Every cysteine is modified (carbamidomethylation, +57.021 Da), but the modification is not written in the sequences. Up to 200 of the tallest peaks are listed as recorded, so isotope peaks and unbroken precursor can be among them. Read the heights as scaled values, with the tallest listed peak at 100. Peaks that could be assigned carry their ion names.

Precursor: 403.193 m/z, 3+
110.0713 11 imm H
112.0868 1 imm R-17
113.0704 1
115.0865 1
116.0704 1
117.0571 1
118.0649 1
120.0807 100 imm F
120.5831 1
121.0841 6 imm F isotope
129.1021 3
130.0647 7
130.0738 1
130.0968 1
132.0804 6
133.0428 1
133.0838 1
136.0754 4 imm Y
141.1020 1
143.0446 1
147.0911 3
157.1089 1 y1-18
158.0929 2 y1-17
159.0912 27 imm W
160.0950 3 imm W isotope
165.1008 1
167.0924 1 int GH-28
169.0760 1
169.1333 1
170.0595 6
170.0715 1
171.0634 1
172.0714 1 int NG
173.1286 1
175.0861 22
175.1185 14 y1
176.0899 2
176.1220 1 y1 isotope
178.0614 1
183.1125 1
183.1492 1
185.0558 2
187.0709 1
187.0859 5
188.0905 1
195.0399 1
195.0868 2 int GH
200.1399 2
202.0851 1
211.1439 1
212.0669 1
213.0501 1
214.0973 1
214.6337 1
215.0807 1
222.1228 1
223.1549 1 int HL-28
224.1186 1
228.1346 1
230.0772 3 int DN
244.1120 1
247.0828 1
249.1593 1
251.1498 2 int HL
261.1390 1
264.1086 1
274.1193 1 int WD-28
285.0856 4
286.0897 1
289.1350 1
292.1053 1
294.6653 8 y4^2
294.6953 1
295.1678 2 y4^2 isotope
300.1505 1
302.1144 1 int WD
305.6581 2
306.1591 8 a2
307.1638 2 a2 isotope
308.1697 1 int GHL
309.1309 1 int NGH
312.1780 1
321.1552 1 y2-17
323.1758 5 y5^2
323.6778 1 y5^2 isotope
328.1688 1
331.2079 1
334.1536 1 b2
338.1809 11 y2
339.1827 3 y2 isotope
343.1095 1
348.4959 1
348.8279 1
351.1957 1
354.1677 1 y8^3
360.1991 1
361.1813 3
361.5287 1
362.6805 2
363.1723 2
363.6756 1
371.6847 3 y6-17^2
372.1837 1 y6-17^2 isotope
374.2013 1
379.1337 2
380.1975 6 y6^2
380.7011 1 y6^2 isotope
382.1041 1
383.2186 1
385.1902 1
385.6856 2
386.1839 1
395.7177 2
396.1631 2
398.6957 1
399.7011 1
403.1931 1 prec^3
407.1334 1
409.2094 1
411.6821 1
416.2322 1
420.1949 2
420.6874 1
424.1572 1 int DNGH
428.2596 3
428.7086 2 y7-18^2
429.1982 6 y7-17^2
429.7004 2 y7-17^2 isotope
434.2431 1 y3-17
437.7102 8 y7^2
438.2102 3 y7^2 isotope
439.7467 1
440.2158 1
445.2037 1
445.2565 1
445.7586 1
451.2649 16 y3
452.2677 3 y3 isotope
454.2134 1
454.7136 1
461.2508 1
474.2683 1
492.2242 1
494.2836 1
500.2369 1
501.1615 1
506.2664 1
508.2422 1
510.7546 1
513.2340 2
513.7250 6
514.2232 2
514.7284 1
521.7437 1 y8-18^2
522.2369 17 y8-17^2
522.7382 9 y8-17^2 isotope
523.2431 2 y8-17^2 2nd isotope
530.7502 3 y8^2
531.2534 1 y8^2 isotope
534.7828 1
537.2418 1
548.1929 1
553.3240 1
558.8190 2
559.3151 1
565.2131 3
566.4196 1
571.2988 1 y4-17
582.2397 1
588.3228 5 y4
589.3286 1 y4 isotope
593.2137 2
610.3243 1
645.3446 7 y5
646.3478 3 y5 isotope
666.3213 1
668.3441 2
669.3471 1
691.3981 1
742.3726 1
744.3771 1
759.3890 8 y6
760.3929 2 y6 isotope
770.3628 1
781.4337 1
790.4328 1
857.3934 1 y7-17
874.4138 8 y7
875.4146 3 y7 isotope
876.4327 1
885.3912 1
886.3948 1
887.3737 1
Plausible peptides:
1. FWDNGHLYR (high)
Modifications: none
Molecular formula: C57H74N16O14
Calculated mass: 1206.5570 Da
Matched intensity: 68%
Cleavages seen: 8 of 8
Source protein: Phosphoinositide-3-kinase-interacting protein 1 (PIK3IP1, Q96FE7)
Residues: 26-34
Measured neutral mass: 1206.557 Da

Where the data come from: Organism(s): Homo sapiens. Conditions of this sample: material: urine; clinical group: healthy; extract: protein fraction (ultrafiltration retentate, digested); fraction: fraction 7-9; method: LC-MS/MS, Q Exactive. Fragmentation was carried out by HCD.